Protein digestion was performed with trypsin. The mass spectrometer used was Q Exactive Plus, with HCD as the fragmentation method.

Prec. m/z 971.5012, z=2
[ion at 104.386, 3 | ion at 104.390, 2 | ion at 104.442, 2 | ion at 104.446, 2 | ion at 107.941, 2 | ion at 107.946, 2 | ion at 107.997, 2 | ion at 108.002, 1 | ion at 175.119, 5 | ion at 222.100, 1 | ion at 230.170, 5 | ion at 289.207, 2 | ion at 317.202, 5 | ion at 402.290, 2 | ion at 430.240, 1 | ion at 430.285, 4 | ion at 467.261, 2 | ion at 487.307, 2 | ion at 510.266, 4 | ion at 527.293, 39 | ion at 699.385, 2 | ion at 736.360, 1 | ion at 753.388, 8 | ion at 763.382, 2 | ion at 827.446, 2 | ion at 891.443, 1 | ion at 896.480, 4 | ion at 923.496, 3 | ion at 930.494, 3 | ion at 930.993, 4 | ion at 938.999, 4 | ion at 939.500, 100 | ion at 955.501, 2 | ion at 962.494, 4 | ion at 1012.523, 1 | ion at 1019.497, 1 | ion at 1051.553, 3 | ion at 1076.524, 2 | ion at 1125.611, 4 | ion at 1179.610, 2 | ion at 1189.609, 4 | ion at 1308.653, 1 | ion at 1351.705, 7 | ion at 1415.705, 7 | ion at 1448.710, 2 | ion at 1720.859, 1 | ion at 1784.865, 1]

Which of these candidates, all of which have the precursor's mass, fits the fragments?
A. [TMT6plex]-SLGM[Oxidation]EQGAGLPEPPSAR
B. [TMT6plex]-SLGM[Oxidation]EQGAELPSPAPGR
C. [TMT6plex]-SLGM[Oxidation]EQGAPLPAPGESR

Choose A, [TMT6plex]-SLGM[Oxidation]EQGAGLPEPPSAR. Matched b and y ion counts: 17 for A, 11 for B and 11 for C.

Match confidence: very strong
Annotated peaks:
ion	m/z
precursor-CH4SO++	939.500
y5	527.293
y7	753.388
b12-CH4SO	1351.705
b12	1415.705
tag ion	230.170
y1	175.119
b1	317.202
b10-CH4SO	1125.611
b10	1189.609
y5-NH3	510.266
b2	430.285
precursor-H2O++	962.494
y11	1051.553
y9	923.496
y12	1179.610
b6-CH4SO	827.446
b5-CH4SO	699.385
y15-CH4SO	1448.710
b9	1076.524
a2	402.290
b8-CH4SO	955.501
b5	763.382
a1	289.207
b3	487.307
b9-CH4SO	1012.523
b8	1019.497
b6	891.443
y13	1308.653
y4	430.240
y7-NH3	736.360